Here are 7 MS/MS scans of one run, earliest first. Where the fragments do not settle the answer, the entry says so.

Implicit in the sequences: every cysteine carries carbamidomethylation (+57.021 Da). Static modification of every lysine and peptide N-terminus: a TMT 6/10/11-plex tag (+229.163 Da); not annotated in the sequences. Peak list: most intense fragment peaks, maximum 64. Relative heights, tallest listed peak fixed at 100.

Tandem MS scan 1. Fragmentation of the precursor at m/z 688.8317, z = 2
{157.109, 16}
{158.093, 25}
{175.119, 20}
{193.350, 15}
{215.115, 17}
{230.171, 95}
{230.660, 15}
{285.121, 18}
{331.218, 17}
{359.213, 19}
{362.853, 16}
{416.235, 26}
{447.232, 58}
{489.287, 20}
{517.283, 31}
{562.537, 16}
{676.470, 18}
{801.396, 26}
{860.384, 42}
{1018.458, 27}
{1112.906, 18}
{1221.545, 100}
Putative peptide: EGTP(+15.99)GNEGSAGR
Estimated probability: 70%
Alternative assignments: something else [30%]
Ion assignments: 157.11 y1-H2O, 158.09 y1-NH3, 175.12 y1, 215.12 y2-NH3, 230.17 tag ion, 285.12 internal P(+15.99)GN, 331.22 a1, 359.21 b1, 416.24 b2, 447.23 y5, 489.29 a3, 517.28 b3, 801.40 b6, 860.38 y9, 1018.46 y11

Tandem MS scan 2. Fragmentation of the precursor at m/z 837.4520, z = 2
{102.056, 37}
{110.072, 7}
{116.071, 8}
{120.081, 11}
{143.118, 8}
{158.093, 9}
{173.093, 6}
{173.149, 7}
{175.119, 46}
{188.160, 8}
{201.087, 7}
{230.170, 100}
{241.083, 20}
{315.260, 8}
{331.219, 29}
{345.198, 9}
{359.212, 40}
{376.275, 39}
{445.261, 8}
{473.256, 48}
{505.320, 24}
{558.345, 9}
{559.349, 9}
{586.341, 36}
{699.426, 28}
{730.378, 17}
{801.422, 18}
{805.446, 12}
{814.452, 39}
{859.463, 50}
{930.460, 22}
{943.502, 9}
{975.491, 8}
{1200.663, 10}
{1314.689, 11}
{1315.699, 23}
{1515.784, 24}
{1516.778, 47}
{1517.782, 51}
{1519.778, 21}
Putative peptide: ENLLDEQGSIGLR picked at isotope +1
Estimated probability: 99%
Alternative assignments: none in contention
Calculated mass: 1671.8995 Da; Order taken from the database: Q7-L12
Ion assignments: 102.06 immonium E, 158.09 y1-NH3, 175.12 y1, 230.17 tag ion, 331.22 a1, 359.21 b1, 445.26 a2, 473.26 b2, 558.35 a3, 559.35 a3 13C, 586.34 b3, 699.43 b4, 814.45 b5, 859.46 y8, 943.50 b6, 1200.66 y11, 1314.69 y12, 1315.70 y12 13C

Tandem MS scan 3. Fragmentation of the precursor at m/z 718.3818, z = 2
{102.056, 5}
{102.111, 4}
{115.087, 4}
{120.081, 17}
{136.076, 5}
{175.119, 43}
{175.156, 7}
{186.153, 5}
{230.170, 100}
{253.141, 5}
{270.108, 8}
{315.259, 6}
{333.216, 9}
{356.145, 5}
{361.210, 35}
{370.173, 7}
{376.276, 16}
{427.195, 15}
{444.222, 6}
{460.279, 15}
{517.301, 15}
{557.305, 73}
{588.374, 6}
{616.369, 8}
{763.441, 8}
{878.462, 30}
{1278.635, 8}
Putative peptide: MVGVFDIGPDR picked at isotope +1
Estimated probability: 99%
Alternative assignments: none in contention
Calculated mass: 1433.7540 Da; Order taken from the database: G8-D10
Ion assignments: 120.08 immonium F, 175.12 y1, 230.17 tag ion, 270.11 internal GPD, 333.22 a1, 361.21 b1, 370.17 y3-NH3, 427.20 y4-NH3, 444.22 y4, 460.28 b2, 517.30 b3, 557.31 y5, 588.37 a4, 616.37 b4, 763.44 b5, 878.46 b6

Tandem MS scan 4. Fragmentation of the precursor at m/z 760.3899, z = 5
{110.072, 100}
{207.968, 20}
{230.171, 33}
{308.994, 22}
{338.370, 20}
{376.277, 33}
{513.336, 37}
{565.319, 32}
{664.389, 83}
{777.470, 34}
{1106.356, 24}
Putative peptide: YTAVIPTNMFGAHDNFNIEDGHVMPGLIHK picked at isotope +1
Estimated probability: 55%
Alternative assignments: something else [45%]
Ion assignments: 110.07 immonium H, 230.17 tag ion, 376.28 y1, 513.34 y2, 565.32 b3, 664.39 b4, 777.47 b5

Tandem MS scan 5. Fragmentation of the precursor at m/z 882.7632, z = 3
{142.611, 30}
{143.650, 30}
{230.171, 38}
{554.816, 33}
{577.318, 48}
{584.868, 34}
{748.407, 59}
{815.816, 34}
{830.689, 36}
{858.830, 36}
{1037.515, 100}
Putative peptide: IEFETSEEVDVTPTFDTMGLR picked at isotope +1
Estimated probability: 60%
Alternative assignments: something else [40%]
Ion assignments: 230.17 tag ion, 577.32 y5, 748.41 b4, 1037.52 y9

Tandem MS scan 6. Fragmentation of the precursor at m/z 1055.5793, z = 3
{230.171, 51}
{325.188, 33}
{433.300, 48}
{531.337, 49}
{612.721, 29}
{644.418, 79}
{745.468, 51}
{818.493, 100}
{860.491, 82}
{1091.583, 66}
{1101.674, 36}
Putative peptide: STLITDGSSPINLFTTAN(+0.98)GLLGSLQGK
Estimated probability: 80%
Alternative assignments: STLITDGSSPIN(+0.98)LFTTANGLLGSLQGK [10%]
Ion assignments (best match): 230.17 tag ion, 325.19 internal PIN, 433.30 y2, 531.34 b3, 644.42 b4, 745.47 b5, 818.49 y6, 860.49 b6, 1091.58 b9, 1101.67 y9

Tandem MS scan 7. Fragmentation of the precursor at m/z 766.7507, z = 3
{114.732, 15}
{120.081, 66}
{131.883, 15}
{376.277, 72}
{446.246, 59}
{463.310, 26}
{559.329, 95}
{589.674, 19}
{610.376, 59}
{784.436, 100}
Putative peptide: SEIPQLFVQ(+0.98)AMDVFSK
Estimated probability: 70%
Alternative assignments: SEIPQLFVQAMDVFSK picked at isotope +1 [20%]
The 1 Da shift has two readings: isotope or deamidation.
Ion assignments (best match): 120.08 immonium F, 376.28 y1, 446.25 b2, 463.31 y2, 559.33 b3, 610.38 y3, 784.44 b5

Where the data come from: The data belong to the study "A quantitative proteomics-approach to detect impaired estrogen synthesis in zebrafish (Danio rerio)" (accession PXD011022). Species sampled: Danio rerio. Sample details: material: testis; time: 21 days exposure. The sample was digested using trypsin. Instrument: Q Exactive.